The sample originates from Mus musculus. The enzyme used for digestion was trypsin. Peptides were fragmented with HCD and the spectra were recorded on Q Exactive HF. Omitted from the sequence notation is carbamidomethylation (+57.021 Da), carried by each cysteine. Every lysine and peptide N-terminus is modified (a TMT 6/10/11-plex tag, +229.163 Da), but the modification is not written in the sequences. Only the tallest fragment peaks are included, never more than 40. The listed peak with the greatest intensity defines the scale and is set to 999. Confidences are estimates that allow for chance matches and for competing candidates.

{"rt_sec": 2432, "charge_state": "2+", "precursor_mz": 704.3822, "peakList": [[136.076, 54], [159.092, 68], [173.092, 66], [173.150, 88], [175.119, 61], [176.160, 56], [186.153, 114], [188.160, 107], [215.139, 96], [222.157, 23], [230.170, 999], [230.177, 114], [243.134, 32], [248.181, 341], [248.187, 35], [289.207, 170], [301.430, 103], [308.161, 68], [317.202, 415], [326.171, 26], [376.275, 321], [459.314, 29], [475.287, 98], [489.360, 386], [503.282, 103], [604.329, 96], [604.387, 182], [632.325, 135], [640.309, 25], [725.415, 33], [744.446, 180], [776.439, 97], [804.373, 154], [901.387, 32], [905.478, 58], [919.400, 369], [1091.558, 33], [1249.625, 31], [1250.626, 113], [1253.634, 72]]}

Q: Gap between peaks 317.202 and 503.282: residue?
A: Peak-to-peak difference 186.080; matches tryptophan (W), residue mass 186.079.

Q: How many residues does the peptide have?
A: Residues: 8.

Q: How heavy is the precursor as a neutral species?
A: In daltons, 1406.750, from (m/z − 1.00728) × 2.

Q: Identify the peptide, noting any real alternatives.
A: SWEGDDIK
Certainty: confident, 99%

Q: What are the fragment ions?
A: Imm-W at 159.092, intact tag at 230.170, a1 at 289.207, b1 at 317.202, y1 at 376.275, a2 at 475.287, y2 at 489.360, b2 at 503.282, a3 at 604.329, y3 at 604.387, b3 at 632.325, y5 at 776.439, b5 at 804.373, b6-H2O at 901.387, y6 at 905.478, b6 at 919.400, y7 at 1091.558

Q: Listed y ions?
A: y1, y2, y3, y5, y6 and y7.

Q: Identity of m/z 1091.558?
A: The ion observed at m/z 1091.558 is y7. It represents the last 7 residues (WEGDDIK), charge 1+.

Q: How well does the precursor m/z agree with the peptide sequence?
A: m/z (calc) = 704.3796; error = +3.6 ppm.